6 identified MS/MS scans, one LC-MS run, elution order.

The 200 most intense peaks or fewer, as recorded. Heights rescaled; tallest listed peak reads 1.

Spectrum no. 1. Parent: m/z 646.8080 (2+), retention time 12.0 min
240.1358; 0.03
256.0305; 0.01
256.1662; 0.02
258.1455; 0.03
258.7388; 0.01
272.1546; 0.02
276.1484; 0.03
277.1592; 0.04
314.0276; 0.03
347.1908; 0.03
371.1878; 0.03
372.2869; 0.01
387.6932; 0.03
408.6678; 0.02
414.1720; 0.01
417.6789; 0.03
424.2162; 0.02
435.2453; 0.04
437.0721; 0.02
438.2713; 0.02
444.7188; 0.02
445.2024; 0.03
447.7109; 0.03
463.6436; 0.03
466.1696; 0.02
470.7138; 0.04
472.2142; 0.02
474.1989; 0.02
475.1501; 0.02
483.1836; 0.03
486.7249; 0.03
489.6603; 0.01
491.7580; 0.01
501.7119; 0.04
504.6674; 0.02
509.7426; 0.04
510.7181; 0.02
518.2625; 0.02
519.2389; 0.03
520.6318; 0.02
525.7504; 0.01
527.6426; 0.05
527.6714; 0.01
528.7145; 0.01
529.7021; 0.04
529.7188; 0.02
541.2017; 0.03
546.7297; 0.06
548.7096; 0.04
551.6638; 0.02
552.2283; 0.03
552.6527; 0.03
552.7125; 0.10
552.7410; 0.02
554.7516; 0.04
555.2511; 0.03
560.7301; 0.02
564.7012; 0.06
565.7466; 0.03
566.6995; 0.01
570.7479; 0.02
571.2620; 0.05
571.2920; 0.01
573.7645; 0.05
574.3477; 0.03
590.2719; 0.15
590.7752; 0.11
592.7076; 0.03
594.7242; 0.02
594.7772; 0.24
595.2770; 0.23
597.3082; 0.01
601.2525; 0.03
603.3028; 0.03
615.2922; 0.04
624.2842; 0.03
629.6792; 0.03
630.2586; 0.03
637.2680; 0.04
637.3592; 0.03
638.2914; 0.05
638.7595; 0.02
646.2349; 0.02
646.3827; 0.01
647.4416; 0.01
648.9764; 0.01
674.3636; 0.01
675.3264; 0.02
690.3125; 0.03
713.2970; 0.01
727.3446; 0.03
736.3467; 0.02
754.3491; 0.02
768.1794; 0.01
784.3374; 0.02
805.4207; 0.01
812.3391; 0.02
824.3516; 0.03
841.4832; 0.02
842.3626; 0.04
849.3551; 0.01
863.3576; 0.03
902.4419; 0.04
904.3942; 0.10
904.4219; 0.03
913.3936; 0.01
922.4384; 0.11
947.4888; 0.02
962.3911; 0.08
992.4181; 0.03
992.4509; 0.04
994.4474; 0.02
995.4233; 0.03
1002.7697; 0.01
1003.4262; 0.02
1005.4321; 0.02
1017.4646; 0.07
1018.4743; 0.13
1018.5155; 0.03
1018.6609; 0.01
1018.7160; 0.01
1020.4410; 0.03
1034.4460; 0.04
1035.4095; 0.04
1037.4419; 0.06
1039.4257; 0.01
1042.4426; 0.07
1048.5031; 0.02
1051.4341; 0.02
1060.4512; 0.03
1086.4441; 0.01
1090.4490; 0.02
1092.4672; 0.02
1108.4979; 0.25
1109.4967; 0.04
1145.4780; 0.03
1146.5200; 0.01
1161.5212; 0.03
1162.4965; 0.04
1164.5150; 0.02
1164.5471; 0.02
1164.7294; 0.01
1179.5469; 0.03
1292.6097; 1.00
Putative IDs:
1. IAADFRNNDEK, very strong, 99%
Peak assignments:
256.1662	b3
258.1455	y2-H2O
371.1878	b4
510.7181	y8-NH3^2
518.2625	b5
519.2389	y8^2
554.7516	y9^2
555.2511	y9^2+i
573.7645	b10^2
590.2719	y10^2
590.7752	y10^2+i
601.2525	y5-H2O
638.2914	precursor-NH3^2
674.3636	b6
902.4419	b8
904.4219	y7-H2O
922.4384	y7
1017.4646	b9
1020.4410	y8-NH3
1108.4979	y9
1109.4967	y9+i
1146.5200	b10
1161.5212	y10-H2O
1162.4965	y10-NH3
1179.5469	y10

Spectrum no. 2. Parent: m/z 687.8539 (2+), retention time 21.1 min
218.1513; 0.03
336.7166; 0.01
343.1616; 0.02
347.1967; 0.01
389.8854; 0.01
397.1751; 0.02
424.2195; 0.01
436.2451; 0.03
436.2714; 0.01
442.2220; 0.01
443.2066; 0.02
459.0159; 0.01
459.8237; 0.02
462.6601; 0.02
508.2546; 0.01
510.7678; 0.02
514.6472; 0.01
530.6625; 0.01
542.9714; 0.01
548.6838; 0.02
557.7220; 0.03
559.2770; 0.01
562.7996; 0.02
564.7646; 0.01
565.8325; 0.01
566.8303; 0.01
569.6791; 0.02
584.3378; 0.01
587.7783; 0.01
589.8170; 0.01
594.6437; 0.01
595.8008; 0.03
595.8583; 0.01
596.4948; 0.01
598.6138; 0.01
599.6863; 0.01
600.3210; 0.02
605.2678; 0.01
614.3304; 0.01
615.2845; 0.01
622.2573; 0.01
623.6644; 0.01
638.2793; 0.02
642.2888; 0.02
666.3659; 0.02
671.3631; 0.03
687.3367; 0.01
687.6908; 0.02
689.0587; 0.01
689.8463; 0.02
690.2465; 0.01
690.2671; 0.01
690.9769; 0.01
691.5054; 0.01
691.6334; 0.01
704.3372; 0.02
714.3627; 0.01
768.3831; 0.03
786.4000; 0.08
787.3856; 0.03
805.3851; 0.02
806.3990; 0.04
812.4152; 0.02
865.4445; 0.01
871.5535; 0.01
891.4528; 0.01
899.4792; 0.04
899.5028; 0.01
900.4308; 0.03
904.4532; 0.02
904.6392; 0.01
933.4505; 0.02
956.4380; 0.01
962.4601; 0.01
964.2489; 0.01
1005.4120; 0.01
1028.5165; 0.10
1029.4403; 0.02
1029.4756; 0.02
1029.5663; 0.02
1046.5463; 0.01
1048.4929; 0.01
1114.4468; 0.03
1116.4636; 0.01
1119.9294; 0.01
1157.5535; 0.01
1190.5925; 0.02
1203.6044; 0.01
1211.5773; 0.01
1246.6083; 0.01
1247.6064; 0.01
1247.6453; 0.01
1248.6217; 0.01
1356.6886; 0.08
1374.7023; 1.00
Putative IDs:
1. KGPSTVTDLEEAK, very strong, 99%
Peak assignments:
218.1513	y2
615.2845	y12-NH3^2
671.3631	b7
704.3372	y6
768.3831	b8-H2O
786.4000	b8
787.3856	y7-H2O
805.3851	y7
899.4792	b9
904.4532	y8
1028.5165	b10
1157.5535	b11
1211.5773	b12-NH3
1246.6083	y12
1374.7023	precursor

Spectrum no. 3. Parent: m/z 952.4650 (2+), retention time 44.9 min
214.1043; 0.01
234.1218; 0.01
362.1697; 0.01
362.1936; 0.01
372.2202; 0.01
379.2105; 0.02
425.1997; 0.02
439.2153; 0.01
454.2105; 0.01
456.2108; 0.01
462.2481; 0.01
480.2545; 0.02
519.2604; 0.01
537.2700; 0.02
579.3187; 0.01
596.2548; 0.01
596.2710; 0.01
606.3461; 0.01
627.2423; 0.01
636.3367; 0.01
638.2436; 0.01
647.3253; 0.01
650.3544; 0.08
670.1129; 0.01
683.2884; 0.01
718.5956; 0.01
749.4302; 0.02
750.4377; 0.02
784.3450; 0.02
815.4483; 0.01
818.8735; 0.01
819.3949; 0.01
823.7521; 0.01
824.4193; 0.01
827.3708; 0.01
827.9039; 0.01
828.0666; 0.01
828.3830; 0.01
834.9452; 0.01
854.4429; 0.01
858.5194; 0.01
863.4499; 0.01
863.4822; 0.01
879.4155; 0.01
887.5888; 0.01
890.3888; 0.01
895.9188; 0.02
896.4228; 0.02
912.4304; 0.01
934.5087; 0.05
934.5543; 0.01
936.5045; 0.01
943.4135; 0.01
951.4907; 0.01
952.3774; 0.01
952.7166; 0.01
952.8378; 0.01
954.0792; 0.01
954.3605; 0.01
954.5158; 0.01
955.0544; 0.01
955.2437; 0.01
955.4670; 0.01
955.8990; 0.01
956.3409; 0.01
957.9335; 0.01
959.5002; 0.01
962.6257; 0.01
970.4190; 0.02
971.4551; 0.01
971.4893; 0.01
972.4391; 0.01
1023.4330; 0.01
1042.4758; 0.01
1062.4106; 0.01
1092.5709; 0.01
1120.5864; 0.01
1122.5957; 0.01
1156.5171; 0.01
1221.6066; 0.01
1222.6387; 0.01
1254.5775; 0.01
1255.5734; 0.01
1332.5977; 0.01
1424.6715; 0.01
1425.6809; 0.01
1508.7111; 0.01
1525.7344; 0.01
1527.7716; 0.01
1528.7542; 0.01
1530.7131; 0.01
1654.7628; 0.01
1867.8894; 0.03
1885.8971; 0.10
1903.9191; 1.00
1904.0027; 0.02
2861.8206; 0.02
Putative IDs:
1. LHQTGIVNAWTSGNYDK, very strong, 99%
Peak assignments:
379.2105	b3
425.1997	y3
462.2481	b4-H2O
480.2545	b4
519.2604	b5-H2O
537.2700	b5
596.2710	y5
650.3544	b6
683.2884	y6
749.4302	b7
784.3450	y7
818.8735	y15-NH3^2
863.4822	b8
879.4155	b16^2
895.9188	y16^2
896.4228	y16^2+i
934.5087	b9
970.4190	y8
1023.4330	y9-H2O
1120.5864	b10
1221.6066	b11
1254.5775	y11
1255.5734	y11+i
1424.6715	y13
1508.7111	y14-NH3
1525.7344	y14
1903.9191	precursor

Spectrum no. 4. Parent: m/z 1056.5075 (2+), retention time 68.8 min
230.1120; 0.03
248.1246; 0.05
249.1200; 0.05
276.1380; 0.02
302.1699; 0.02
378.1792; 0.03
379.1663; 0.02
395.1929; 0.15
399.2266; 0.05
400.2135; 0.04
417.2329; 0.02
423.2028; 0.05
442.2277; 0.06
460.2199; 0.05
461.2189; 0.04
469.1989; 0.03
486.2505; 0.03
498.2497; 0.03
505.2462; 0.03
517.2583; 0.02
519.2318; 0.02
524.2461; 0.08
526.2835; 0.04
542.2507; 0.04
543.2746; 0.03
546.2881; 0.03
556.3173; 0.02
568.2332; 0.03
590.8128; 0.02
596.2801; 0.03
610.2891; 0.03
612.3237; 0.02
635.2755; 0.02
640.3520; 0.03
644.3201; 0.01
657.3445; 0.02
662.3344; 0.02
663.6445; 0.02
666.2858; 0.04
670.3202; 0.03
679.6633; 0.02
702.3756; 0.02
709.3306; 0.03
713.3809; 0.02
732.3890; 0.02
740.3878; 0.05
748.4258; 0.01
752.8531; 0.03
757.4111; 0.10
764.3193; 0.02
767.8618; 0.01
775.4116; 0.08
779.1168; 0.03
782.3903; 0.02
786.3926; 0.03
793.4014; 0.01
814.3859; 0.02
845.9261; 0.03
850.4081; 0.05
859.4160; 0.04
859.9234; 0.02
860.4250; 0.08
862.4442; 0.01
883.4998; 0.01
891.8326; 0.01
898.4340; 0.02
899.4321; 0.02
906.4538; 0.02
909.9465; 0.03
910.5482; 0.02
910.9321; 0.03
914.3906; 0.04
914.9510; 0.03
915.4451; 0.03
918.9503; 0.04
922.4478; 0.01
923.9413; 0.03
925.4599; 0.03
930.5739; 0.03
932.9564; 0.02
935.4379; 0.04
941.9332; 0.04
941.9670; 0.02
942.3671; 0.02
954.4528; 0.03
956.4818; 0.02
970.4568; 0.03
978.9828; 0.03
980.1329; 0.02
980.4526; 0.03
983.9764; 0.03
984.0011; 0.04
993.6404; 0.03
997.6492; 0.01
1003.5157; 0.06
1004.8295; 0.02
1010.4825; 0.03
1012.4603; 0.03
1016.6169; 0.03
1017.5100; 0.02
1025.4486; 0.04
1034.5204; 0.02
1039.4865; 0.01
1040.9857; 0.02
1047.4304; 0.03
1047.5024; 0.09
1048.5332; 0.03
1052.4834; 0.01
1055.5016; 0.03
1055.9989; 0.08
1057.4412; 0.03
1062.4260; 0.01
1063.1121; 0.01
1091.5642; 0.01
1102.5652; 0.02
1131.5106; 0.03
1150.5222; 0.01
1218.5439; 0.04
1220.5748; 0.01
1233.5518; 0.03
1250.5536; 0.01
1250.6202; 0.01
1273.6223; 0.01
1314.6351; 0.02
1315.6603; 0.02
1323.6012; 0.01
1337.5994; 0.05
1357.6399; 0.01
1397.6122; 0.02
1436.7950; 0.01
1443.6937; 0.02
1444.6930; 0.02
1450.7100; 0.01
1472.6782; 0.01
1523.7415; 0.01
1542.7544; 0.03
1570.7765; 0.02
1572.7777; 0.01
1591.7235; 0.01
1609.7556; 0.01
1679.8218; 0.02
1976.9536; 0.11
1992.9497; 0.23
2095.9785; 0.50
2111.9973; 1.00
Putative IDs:
1. TLTTSGTLSTHVDQQFFQT, very strong, 99%
Peak assignments:
230.1120	y2-H2O
248.1246	y2
302.1699	int. TLS
395.1929	y3
399.2266	b4-H2O
417.2329	b4
486.2505	b5-H2O
524.2461	y4-H2O
542.2507	y4
543.2746	b6-H2O
644.3201	b7-H2O
662.3344	b7
670.3202	y5
757.4111	b8-H2O
767.8618	y13-NH3^2
775.4116	b8
850.4081	b16-H2O^2
859.4160	b16^2
859.9234	b16^2+i
862.4442	b9
923.9413	b17-H2O^2
932.9564	b17^2
1012.4603	y8
1047.5024	precursor-H2O^2
1131.5106	y9-H2O
1233.5518	y10-NH3
1250.5536	y10
1314.6351	b13
1337.5994	y11
1450.7100	y12
1542.7544	a15
1570.7765	b15
1591.7235	y14-NH3
1992.9497	b18
2111.9973	precursor

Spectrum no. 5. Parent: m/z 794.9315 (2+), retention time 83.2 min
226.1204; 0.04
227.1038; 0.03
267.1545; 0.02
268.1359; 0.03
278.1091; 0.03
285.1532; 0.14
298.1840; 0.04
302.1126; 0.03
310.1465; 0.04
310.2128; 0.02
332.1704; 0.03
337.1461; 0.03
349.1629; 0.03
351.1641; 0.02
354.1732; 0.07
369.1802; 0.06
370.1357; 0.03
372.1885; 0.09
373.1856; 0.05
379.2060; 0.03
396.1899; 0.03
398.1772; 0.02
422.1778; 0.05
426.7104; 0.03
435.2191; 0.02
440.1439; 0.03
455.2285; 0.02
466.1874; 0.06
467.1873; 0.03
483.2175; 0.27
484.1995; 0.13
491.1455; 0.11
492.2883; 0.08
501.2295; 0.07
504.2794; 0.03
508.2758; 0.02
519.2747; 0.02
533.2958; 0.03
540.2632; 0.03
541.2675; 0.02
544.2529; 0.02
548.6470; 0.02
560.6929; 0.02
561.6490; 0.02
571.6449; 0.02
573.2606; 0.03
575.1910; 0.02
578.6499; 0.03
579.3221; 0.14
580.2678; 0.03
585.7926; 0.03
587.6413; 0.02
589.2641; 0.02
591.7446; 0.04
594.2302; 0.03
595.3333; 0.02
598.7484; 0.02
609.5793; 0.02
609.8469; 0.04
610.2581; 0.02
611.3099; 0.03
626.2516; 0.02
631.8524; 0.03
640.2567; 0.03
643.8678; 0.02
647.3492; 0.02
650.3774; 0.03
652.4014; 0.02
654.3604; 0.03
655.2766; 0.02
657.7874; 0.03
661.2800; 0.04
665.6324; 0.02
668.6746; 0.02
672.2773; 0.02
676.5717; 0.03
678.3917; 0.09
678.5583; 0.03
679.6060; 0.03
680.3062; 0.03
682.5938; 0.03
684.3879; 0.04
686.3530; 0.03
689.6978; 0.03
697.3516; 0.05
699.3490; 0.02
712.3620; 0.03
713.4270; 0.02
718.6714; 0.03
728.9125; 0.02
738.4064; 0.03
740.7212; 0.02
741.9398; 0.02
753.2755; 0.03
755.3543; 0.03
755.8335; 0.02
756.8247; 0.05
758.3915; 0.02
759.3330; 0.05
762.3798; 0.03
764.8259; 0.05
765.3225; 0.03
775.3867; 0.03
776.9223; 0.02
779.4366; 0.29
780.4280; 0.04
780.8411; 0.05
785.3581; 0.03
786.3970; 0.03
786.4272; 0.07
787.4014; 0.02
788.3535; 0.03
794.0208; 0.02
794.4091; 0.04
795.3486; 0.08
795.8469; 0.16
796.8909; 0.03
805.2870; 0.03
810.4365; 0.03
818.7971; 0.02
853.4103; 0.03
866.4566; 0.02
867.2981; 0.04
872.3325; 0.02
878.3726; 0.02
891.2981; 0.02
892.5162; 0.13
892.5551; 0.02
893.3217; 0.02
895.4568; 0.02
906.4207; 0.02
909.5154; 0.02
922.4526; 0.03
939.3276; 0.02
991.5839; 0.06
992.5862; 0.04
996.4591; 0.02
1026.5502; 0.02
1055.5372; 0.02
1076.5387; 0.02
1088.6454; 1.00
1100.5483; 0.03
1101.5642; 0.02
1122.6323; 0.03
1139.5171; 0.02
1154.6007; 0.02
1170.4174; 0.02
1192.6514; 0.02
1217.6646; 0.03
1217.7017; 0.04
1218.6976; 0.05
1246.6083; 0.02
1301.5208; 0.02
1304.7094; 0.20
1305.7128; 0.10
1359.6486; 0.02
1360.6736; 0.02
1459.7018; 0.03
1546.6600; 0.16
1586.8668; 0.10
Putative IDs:
1. NGLSEPVLTVSLFGR, very strong, 99%
Peak assignments:
227.1038	int. EP
285.1532	b3
310.2128	int. PVL
354.1732	b4-H2O
372.1885	b4
379.2060	y3
483.2175	b5-H2O
484.1995	b5-NH3
492.2883	y4
501.2295	b5
579.3221	y5
580.2678	b6-H2O
643.8678	y12-H2O^2
678.3917	y6
697.3516	b7
728.9125	y14-H2O^2
779.4366	y7
786.4272	precursor-NH3^2
810.4365	b8
892.5162	y8
991.5839	y9
992.5862	y9+i
1088.6454	y10
1192.6514	b12-H2O
1217.7017	y11
1218.6976	y11+i
1304.7094	y12
1305.7128	y12+i

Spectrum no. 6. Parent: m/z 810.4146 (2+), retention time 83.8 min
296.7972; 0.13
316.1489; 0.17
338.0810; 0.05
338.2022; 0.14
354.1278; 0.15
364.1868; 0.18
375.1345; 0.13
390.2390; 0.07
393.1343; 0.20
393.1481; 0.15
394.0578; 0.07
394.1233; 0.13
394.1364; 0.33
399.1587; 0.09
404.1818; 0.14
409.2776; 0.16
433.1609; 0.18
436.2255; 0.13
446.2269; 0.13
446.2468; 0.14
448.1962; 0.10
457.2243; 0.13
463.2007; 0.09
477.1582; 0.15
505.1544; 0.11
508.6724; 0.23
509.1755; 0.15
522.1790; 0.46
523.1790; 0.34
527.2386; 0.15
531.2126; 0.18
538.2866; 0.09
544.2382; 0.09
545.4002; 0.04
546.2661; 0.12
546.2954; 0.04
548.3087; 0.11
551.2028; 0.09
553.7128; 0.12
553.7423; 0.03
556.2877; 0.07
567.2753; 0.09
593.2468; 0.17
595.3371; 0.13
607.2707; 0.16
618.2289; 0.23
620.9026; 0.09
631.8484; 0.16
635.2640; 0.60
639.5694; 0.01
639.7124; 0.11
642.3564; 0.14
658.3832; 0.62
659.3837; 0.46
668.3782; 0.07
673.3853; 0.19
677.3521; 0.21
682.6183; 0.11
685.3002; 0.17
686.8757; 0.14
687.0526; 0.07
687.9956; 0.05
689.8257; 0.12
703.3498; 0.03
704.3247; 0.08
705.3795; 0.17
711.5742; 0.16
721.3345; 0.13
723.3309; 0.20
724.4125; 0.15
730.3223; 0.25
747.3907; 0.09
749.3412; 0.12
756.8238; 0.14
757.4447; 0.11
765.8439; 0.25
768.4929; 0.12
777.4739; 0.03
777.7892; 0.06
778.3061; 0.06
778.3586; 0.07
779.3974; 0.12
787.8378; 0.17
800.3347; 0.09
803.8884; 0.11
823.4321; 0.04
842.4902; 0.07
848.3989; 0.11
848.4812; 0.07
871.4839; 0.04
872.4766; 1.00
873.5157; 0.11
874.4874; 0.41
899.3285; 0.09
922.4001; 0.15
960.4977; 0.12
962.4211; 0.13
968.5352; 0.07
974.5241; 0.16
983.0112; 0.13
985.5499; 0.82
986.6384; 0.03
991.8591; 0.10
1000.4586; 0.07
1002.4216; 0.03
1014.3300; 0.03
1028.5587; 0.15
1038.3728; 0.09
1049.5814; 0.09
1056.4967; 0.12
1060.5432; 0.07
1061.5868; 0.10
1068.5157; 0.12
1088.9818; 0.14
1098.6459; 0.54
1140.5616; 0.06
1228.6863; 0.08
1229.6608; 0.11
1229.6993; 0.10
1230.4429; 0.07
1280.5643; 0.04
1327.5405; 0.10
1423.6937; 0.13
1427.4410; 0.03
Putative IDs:
1. NDYELIDVLVNNAK, very strong, 99%
Peak assignments:
375.1345	b3-H2O
393.1343	b3
446.2269	y4
505.1544	b4-NH3
522.1790	b4
607.2707	a5
618.2289	b5-NH3
635.2640	b5
658.3832	y6
659.3837	y6+i
686.8757	y12-H2O^2
730.3223	b6-H2O
757.4447	y7
872.4766	y8
962.4211	b8
968.5352	y9-NH3
985.5499	y9
1098.6459	y10

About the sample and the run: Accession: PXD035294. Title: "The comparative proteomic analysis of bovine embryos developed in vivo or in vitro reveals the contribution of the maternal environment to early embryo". Sample origin: Bos taurus. Sample conditions: material: pool of 4 embryos; time: 4-6 cell stage. Cleaved with trypsin. These spectra were measured on timsTOF.